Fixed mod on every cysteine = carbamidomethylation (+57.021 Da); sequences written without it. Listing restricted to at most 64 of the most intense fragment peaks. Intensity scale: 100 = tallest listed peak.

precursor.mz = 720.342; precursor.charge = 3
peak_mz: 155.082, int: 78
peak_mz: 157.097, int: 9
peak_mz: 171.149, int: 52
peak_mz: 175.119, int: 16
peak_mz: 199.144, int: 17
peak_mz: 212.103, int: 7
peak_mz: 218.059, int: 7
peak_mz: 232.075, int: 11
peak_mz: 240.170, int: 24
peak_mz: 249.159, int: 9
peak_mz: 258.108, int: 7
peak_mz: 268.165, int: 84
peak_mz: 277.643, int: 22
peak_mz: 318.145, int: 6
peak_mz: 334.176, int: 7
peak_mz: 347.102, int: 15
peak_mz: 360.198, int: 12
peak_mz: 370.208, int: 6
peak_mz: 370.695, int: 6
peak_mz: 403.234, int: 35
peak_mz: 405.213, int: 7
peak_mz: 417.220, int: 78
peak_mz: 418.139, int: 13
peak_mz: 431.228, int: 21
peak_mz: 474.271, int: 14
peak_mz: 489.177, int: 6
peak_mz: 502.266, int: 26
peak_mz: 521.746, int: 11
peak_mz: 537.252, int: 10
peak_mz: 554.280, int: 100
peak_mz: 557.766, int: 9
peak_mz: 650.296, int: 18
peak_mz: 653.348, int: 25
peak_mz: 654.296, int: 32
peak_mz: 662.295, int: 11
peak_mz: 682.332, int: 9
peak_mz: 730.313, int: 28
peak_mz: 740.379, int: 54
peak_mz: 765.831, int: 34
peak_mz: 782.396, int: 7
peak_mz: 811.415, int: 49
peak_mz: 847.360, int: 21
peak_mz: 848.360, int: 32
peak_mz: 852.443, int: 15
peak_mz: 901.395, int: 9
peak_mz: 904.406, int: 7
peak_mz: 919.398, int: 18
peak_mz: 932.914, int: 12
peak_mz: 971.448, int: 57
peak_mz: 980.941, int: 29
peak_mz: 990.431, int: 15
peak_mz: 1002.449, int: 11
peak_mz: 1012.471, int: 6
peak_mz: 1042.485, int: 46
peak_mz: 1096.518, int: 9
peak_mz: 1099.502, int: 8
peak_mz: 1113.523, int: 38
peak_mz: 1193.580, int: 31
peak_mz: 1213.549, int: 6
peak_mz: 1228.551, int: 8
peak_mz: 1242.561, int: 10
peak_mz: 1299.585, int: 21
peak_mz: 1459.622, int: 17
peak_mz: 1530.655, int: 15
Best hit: VVPGLYACGEAACASVHGANR
Confidence: very strong
PTMs: only the fixed ones
Molecular formula: C90H143N29O29S2
Calculated mass: 2158.0048 Da
Bonds covered: 16 of 20
Order not shown by the fragments: P3-L5, A19-N20
Fragment assignments: 175.119 -> y1 +R, 360.198 -> y3 +AN, 417.220 -> y4 +G, 554.280 -> y5 +H, 277.643 -> y5²⁺, 653.348 -> y6 +V, 740.379 -> y7 +S, 370.695 -> y7²⁺, 811.415 -> y8 +A, 971.448 -> y9 +C, 1042.485 -> y10 +A, 521.746 -> y10²⁺, 1113.523 -> y11 +A, 1242.561 -> y12 +E, 1299.585 -> y13 +G, 650.296 -> y13²⁺, 1459.622 -> y14 +C, 730.313 -> y14²⁺, 1530.655 -> y15 +A, 765.831 -> y15²⁺, 847.360 -> y16²⁺ +Y, 980.941 -> y19²⁺ +PGL, 654.296 -> y19³⁺, 199.144 -> b2 +VV, 537.252 -> y5-NH3, 171.149 -> a2, 155.082 -> internal PG, 218.059 -> internal CG, 232.075 -> internal AC, 258.108 -> internal GEA, 268.165 -> internal PGL, 334.176 -> internal GLY, 347.102 -> internal CGE, 405.213 -> internal GLYA, 418.139 -> internal ACGE, 431.228 -> internal PGLY, 502.266 -> internal PGLYA, 662.295 -> internal PGLYAC

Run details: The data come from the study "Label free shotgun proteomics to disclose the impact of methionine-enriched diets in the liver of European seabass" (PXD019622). This sample is of Dicentrarchus labrax origin. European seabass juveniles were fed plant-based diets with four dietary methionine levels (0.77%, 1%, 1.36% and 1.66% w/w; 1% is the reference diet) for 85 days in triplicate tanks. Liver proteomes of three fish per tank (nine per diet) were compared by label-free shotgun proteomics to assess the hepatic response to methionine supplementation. Recorded for this sample: material: liver; time: 85 days of feeding. The protease used was trypsin. Note that the instrument was Q Exactive.